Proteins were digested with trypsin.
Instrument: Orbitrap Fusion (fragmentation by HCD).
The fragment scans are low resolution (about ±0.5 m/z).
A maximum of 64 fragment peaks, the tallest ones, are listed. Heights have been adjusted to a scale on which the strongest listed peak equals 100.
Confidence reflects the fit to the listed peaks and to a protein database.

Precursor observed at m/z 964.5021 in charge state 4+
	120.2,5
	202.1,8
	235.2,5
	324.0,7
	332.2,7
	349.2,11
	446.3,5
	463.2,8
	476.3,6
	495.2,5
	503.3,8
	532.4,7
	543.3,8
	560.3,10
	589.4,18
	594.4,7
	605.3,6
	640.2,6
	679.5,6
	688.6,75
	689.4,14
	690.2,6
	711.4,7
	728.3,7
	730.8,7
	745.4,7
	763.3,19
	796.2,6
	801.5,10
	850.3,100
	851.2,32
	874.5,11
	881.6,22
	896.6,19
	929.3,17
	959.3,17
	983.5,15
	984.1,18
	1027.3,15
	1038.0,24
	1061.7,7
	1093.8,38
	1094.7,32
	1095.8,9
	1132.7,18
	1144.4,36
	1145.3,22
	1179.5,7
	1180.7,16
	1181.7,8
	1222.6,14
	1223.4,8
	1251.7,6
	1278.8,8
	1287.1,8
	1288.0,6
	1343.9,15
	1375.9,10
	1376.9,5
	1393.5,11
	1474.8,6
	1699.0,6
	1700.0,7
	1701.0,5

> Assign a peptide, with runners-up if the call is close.
1. NSFNNPAYYVLEGVPHQLLPPEPPSPARAPVPSATK (near certain)

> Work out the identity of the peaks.
y5 (503.3), y13 (1278.8), y14 (1375.9), y14²⁺ (688.6), y16²⁺ (801.5), y17 (1699.0), y17²⁺ (850.3), y20²⁺ (1027.3), y21³⁺ (730.8), y22²⁺ (1144.4), y22³⁺ (763.3), y23³⁺ (796.2), y24²⁺ (1222.6), y27³⁺ (929.3), y28³⁺ (983.5), y29³⁺ (1038.0), y31³⁺ (1093.8), b2 (202.1), b3 (349.2), b4 (463.2), b7 (745.4), b3-NH3 (332.2), b4-NH3 (446.3), b5-NH3 (560.3), b7-NH3 (728.3), F immonium (120.2), y14+i (1376.9), y17+i (1700.0)

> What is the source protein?
Phosphatidylinositol 3,4,5-trisphosphate 5-phosphatase 2 (INPPL1, O15357), residues 979 to 1014.

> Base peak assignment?
Ion: y17²⁺. m/z: 850.3. Corresponds to the last 17 residues (PPEPPSPARAPVPSATK), charge 2+.

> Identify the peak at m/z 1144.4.
The annotation at m/z 1144.4 is y22²⁺, which stands for the last 22 residues (PHQLLPPEPPSPARAPVPSATK), charge 2+.